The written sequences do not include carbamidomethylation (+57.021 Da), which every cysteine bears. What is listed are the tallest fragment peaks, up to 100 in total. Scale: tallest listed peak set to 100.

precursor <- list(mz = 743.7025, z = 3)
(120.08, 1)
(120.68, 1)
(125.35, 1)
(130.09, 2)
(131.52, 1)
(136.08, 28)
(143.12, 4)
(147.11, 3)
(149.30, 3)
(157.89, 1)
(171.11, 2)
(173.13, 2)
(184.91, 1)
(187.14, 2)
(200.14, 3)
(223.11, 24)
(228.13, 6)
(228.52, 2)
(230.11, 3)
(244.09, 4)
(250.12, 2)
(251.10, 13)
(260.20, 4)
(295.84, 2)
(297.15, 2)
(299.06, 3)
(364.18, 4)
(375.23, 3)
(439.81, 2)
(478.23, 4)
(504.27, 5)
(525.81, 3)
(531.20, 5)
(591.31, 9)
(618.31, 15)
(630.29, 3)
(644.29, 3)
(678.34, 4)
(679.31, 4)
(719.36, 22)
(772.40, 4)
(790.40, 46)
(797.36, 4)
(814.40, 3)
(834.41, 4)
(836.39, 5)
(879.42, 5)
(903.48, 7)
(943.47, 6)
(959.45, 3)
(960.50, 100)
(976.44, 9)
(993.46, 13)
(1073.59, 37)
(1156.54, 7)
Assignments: 130.09 = y1-NH3; 136.08 = imm. Y; 143.12 = int. LG-CO; 147.11 = y1; 171.11 = int. LG; 200.14 = int. IN-CO; 223.11 = a2; 228.13 = int. IN; 244.09 = int. NE; 251.10 = b2; 260.20 = y2; 364.18 = b3; 375.23 = y3; 478.23 = b4; 504.27 = y4; 591.31 = b5; 618.31 = y5; 678.34 = b6; 719.36 = y6; 772.40 = y7-H2O; 790.40 = y7; 879.42 = b8; 903.48 = y8; 943.47 = y9-NH3; 960.50 = y9; 976.44 = b9-NH3; 993.46 = b9; 1073.59 = y10; 1156.54 = b10
Candidate sequences:
1) SYINLSSNNYLGLATNEDLK: highly likely, 90%
Modifications: none
Bonds covered: 17 of 19
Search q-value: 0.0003
From protein: Putative pyridoxal phosphate-dependent acyltransferase (SAV0550, P60121)
Taxon: Staphylococcus aureus
Precursor neutral mass: 2228.086 Da

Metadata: The origin of the sample is Staphylococcus aureus. The study asks how Staphylococcus aureus maintains population fitness in stationary phase after growth with excess glucose, proposing that acetate-induced protein damage triggers ClpXP-dependent cell death by degrading antioxidant capacity. Proteomes of a clpP mutant and wild type were compared in stationary phase, with three biological replicates per group. Digestion: trypsin. MS used: Orbitrap Fusion Lumos.